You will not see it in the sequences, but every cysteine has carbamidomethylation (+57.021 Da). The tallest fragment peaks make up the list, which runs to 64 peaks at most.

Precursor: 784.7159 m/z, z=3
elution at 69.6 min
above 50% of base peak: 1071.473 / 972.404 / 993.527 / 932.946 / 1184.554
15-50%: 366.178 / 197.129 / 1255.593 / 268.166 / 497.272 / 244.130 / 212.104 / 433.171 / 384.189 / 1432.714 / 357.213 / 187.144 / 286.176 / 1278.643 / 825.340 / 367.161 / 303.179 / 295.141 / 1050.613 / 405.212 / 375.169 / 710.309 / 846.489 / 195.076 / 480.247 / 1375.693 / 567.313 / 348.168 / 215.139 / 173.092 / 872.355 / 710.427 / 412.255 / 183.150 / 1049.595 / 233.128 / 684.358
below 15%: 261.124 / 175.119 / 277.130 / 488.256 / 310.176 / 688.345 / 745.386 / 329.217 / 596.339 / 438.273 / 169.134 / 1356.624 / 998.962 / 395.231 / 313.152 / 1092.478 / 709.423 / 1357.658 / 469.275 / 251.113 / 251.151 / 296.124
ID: ITAAMPYGDGPPGMPITDEKYK [high]
Elemental formula: C105H162N24O33S2; Theoretical neutral mass: 2351.1178 Da; Mass error: +3.4 ppm; Intensity explained: 44%; Precursor neutral mass: 2351.126 Da
Annotation:
993.527  y8+
932.946  y17++
197.129  b2-H2O+
268.166  b3-H2O+
497.272  y8++
244.130  internal TAA
433.171  internal PYGD
1432.714  y13+
357.213  b4+
187.144  a2+
286.176  b3+
1278.643  y11+
367.161  internal DGPP
375.169  internal TAAM
1375.693  y12+
567.313  y4+
215.139  b2+
684.358  internal PITDEK
488.256  b5+
310.176  y2+
688.345  y12++
329.217  a4+
438.273  y3+
Further peaks fit a co-eluting peptide: NPTAIVFDEYDAGR [z=2] - y1+ 175.119, b2+ 212.104, y3+ 303.179, b3+ 313.152, b4+ 384.189, b6+ 596.339, y6+ 710.309, y7+ 825.340, y8+ 972.404, y9+ 1071.473, y10+ 1184.554, y11+ 1255.593

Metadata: The sample under study is from Paracoccus denitrificans PD1222. Sample conditions: strain: PD1222; material: cells; time: mid-exponential phase; extract: SDS lysate, tryptic peptides (SP3). The protease here was trypsin. Data acquired on Q Exactive.